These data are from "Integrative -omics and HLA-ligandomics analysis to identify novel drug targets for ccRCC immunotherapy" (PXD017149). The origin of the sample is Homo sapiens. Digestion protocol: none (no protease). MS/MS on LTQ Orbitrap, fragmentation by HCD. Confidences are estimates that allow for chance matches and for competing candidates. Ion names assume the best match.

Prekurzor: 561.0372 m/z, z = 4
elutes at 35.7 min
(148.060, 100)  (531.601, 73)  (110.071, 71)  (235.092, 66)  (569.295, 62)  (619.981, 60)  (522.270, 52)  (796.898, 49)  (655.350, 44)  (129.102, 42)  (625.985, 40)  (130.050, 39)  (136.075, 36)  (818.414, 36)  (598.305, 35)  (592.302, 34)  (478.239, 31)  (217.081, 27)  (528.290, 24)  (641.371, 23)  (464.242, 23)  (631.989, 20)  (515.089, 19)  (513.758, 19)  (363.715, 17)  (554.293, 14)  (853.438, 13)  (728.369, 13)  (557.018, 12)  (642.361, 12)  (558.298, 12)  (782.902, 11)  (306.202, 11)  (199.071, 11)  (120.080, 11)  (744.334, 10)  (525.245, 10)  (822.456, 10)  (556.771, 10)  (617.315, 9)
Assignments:
- H immonium, 110.071
- y1-H2O, 130.050
- Y immonium, 136.075
- y1, 148.060
- y2-H2O, 217.081
- y2, 235.092
- b9++, 478.239
- b10++, 513.758
- b15+++, 531.601
- b16+++, 569.295
- b17+++, 598.305
- b18+++, 631.989
- b7, 655.350
- b14++, 728.369
- b15++, 796.898
- b8, 818.414
- b16++, 853.438
Rank 1: GGARLAEYHAKATEHLSTLSE, very strong
Chemical formula: C96H153N29O33
Calculated monoisotopic mass: 2240.1186 Da
Mass error: +0.5 ppm
Explained intensity: 61%
Bond coverage: 11 of 20
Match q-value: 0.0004
Protein match: Apolipoprotein A-I (APOA1, P02647)
Position in protein: 209-229
Measured neutral mass: 2240.120 Da
Residues the ladder does not order: G1-E7, K11-E14